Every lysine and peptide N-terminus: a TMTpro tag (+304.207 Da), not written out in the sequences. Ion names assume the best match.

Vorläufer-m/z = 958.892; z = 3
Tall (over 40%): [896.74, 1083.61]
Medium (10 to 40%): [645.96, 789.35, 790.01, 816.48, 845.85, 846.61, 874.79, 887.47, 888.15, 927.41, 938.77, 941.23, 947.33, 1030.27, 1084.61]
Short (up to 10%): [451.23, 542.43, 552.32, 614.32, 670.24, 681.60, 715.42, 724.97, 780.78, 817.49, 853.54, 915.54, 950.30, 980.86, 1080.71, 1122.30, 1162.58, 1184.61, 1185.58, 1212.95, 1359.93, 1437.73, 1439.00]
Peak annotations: 451.23 = y1+ | 614.32 = y2+ | 715.42 = y3+ | 816.48 = y4+ | 915.54 = y5+ | 1083.61 = y7+ | 542.43 = y7++ | 1184.61 = y8+ | 645.96 = b6++ | 681.60 = b7++ | 724.97 = b8++ | 789.35 = b9++ | 845.85 = b10++ | 896.74 = b11++ | 980.86 = b13++ | 1030.27 = b14++ | 1080.71 = b15++ | 887.47 = b11-H2O++ | 1122.30 = b16-H2O++ | 1084.61 = y7+ iso1 | 1185.58 = y8+ iso1
Best hit: KPEVIDASELTPAVTTYK
How sure: almost certain, 99%
Bonds covered: 11 of 17
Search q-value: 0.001
Specificity: one end was not made by the enzyme

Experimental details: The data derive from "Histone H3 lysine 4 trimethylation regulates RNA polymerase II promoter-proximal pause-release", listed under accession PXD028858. Species of origin: Mus musculus. Sample details: strain: E14 embryonic stem cells, DPY30-mAID; material: cells; extract: immunoprecipitate; mixed conditions: vehicle (DMSO) 0 h and auxin 8 h; anti-RNA polymerase II and IgG control pull-downs. Proteins were cut into peptides with trypsin. Mass spectrometer Orbitrap Fusion Lumos, fragmentation CID. MS2 resolution: low (0.5 m/z tolerance).